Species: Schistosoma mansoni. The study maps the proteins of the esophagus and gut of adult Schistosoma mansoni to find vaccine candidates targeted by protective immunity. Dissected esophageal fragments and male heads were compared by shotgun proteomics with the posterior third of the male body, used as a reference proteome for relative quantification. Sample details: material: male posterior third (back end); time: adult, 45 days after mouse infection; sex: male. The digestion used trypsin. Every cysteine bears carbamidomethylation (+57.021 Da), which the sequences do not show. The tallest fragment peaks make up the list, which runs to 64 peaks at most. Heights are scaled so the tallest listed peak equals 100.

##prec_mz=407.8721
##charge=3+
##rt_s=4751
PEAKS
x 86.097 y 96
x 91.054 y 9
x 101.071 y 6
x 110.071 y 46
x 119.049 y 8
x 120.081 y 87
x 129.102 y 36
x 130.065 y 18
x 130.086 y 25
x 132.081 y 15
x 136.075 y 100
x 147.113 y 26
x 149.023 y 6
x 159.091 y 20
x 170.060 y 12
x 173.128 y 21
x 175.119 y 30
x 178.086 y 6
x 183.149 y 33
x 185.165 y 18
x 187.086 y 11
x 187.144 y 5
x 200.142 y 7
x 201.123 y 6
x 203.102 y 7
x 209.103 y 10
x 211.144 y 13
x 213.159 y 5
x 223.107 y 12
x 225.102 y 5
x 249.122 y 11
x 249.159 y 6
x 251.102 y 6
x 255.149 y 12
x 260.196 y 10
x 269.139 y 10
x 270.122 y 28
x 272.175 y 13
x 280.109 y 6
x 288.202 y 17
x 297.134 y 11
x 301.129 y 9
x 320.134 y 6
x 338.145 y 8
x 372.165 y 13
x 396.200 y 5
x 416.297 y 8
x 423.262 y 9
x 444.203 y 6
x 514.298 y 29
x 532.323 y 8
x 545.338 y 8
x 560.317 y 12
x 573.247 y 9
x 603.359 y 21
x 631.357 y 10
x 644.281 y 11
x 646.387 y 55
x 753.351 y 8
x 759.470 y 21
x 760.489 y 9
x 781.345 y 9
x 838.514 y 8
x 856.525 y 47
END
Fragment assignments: y1+ +K (147.113) | y2+ +L (260.196) | y3+ +Y (423.262) | y4+ +H (560.317) | y5+ +A (631.357) | y1-H2O+ (129.102) | y1-NH3+ (130.086) | b2-H2O+ (297.134) | b3-H2O+ (444.203) | b4-H2O+ (573.247) | b5-H2O+ (644.281) | b6-H2O+ (781.345) | a1+ (101.071) | internal AH (209.103) | internal HY (301.129) | internal EAH-H2O (320.134) | internal EAH (338.145) | internal AHY (372.165) | Imm-L/I (86.097) | Imm-H (110.071) | Imm-F (120.081) | Imm-Y (136.075) | Imm-W (159.091)
Sequence: QWFEAHYLK (confidence 0.99)
Modified residues: none
Theoretical neutral mass: 1220.5978 Da
Precursor error: -2.8 ppm
Explained intensity: 50%
Cleavages seen: 5 of 8
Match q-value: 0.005
Protein: 40S ribosomal protein S8 (A0A5K4FBY9)
Location: 54-62
Precursor neutral mass: 1220.594 Da
Order not shown by the fragments: Q1-E4
Looks chimeric with: YSIPLTELKR, charge 3, m/z 407.24; its peaks: y1+ (175.119) | b2+ (251.102) | y3+ (416.297) | y4+ (545.338) | y5+ (646.387) | y6+ (759.470) | y7+ (856.525)